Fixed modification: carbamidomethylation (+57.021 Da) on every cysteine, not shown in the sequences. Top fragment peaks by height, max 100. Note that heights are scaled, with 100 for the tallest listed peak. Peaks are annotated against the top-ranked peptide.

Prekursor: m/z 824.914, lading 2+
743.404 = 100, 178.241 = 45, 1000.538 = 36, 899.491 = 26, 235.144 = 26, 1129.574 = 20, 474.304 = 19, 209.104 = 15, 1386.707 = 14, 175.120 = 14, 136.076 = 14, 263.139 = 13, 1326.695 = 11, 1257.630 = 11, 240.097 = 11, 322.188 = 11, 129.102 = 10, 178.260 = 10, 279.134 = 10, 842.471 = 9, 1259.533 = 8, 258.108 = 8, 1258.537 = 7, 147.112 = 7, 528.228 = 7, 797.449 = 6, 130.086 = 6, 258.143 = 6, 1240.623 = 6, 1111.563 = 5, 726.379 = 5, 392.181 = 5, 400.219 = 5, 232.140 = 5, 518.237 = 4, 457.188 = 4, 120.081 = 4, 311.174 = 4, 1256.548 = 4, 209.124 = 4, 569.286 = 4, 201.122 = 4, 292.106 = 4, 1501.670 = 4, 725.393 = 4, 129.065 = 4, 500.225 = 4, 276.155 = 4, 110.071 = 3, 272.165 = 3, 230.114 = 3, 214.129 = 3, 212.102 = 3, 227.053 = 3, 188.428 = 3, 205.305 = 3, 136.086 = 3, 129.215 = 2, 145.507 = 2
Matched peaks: {"y1 +R": 175.120, "y4 +TVV": 474.304, "y7 +PGD": 743.404, "y8 +V": 842.471, "y9 +G": 899.491, "y10 +T": 1000.538, "y11 +E": 1129.574, "y12 +Q": 1257.630, "y13 +E": 1386.707, "b2 +YV": 263.139, "b3 +E": 392.181, "y7-H2O": 725.393, "y7-NH3": 726.379, "y11-H2O": 1111.563, "y12-NH3": 1240.623, "b12-H2O": 1258.537, "b12-NH3": 1259.533, "a2": 235.144, "int(TV)": 201.122, "int(EQ-CO)": 230.114, "int(EQ-H2O)": 240.097, "int(EQ)": 258.108, "int(TGV)": 258.143, "Y immonium": 136.076}
Hits: {"YVEQETGVPGDTVVR": 0.99}
Molecular formula: C71H113N19O26 | Theoretical neutral mass: 1647.8104 Da | Bonds covered: 9 of 14 | Specificity: one end was not made by the enzyme

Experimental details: In terms of species, the sample is from Moorella thermoacetica ATCC 39073. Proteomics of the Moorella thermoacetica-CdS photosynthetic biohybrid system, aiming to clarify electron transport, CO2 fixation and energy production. The proteins had been digested by trypsin. Fragment spectra were generated by HCD and measured on Orbitrap Fusion Lumos.